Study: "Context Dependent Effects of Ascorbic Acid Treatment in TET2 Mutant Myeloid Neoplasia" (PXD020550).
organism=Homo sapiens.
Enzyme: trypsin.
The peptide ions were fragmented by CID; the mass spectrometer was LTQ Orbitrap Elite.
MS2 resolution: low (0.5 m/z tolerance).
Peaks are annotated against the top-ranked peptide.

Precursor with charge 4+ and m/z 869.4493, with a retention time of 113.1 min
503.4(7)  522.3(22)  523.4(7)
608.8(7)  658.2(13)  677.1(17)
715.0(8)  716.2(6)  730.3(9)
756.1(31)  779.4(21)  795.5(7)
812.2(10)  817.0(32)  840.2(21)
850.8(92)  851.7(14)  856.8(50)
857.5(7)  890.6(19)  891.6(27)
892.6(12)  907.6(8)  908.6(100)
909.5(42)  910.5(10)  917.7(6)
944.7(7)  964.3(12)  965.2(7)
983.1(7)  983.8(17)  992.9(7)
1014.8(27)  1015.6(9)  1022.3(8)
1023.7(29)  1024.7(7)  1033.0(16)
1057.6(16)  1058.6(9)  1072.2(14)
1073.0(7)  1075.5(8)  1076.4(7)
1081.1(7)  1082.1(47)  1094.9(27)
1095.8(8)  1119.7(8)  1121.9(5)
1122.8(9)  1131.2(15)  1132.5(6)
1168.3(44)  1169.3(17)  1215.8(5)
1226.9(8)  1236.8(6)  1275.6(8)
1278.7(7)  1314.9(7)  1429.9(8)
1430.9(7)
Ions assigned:
779.4,y7
756.1,y13^2+
1023.7,y18^2+
1081.1,y19^2+ +D
795.5,b9
908.6,b10 +L
1215.8,b13 +PPI
1314.9,b14 +V
1429.9,b15 +D
983.1,b20^2+
1072.2,y19-H2O^2+
890.6,b10-H2O
891.6,b10-NH3
892.6,b10-NH3 M+1
909.5,b10 M+1
1430.9,b15 M+1
ID: LIAGPAANSLPPIVDPDPLIPC(cam)DLMDGRDAFLT
Reliability: 90%
Other candidates: nothing close
PTMs: carbamidomethylation on C22 | Molecular formula: C155H248N38O48S2 | Calculated monoisotopic mass: 3473.7575 Da | Mass error: +3.1 ppm